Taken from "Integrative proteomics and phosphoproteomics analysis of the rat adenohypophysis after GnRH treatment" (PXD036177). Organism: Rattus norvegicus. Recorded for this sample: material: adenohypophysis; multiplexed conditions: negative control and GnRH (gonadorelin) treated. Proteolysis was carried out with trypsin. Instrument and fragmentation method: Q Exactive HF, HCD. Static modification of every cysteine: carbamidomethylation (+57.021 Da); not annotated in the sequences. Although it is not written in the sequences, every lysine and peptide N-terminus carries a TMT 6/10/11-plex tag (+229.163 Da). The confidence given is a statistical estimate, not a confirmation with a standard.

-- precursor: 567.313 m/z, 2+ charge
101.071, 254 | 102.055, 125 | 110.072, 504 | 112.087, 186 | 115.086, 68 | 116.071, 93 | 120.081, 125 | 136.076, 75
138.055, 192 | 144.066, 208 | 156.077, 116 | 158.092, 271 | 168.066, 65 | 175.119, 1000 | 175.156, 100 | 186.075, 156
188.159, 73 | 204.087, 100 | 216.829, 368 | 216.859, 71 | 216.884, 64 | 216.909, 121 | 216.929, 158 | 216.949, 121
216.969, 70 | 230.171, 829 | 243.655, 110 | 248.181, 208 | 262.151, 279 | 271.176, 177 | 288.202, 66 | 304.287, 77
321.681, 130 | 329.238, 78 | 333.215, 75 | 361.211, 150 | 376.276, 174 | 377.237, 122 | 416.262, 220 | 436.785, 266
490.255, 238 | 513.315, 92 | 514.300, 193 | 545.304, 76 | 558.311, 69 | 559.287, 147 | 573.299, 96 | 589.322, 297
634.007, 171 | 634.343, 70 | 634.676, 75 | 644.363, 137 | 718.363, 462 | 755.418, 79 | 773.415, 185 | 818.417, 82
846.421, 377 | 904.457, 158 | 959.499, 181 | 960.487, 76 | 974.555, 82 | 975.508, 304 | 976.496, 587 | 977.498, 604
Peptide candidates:
#1 MEVEQLR: 99%
Share of listed intensity explained: 43%
Source protein: Guanine nucleotide-binding protein G(I)/G(S)/G(O) subunit gamma-11 (Gng11, P61954)
Position in protein: 17-23
Observed mass: 1132.611 Da
Residues whose order the peaks leave open: none
Annotated peaks:
ion	m/z
y1	175.119
whole tag	230.171
b4	718.363
b5	846.421
b3	589.322
y1-17	158.092
immonium Q	101.071
b2	490.255
y3	416.262
immonium R-17	112.087
y6	773.415
b6	959.499
y2-17	271.176
b1	361.211
y5	644.363
immonium E	102.055
y4	545.304
a1	333.215
p-18^2	558.311
y2	288.202